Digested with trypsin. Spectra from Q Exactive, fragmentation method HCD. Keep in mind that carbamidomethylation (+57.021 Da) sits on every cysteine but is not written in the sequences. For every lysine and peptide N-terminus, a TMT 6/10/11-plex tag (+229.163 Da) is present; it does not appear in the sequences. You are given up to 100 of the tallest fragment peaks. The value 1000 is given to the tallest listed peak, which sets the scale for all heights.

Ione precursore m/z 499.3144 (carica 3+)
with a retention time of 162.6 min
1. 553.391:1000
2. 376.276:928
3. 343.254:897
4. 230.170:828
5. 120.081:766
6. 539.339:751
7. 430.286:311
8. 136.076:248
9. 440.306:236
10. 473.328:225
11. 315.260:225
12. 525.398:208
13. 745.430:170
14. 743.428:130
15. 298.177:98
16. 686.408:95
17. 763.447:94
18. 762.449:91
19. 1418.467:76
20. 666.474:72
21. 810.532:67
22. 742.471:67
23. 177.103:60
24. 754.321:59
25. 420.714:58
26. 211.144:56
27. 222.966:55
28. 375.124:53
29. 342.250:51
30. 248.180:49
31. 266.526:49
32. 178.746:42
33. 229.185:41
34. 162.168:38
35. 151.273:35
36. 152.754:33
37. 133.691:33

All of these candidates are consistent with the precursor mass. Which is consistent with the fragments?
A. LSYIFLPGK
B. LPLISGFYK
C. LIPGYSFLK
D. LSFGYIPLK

LPLISGFYK (B).

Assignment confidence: near certain
Fragment annotation: 376.276 is y_1, 539.339 is y_2, 686.408 is y_3, 743.428 is y_4, 343.254 is b_1, 440.306 is b_2, 553.391 is b_3, 666.474 is b_4, 810.532 is b_6, 315.260 is a_1, 525.398 is a_3, 211.144 is internal PL, 120.081 is immonium F, 136.076 is immonium Y, 230.170 is whole tag